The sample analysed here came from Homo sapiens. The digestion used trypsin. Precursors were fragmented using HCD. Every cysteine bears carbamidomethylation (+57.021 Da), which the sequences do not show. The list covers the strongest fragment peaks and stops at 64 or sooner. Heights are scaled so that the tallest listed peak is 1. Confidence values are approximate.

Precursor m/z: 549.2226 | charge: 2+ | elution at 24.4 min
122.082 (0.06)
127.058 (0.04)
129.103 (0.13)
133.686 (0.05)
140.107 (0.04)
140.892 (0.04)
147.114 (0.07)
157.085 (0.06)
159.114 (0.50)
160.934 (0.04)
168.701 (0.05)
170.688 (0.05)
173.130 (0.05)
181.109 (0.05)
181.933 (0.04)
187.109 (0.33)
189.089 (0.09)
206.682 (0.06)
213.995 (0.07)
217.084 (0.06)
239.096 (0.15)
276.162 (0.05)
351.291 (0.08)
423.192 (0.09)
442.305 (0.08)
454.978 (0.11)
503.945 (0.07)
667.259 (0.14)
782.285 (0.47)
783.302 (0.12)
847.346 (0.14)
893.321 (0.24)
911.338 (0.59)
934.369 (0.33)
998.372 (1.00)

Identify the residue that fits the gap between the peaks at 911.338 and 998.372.
They sit 87.034 apart, and that matches serine (S) (residue mass 87.032).

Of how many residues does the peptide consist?
A total of 9 residues.

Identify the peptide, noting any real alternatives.
VSEDDEM(ox)EK
Assignment confidence: secure
Other candidates: -

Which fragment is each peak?
147.114  y1
423.192  y3
667.259  y5
782.285  y6
911.338  y7
998.372  y8
187.109  b2
129.103  y1-H2O
893.321  y7-H2O
934.369  y8-CH4SO
159.114  a2
189.089  int(SE-CO)
217.084  int(SE)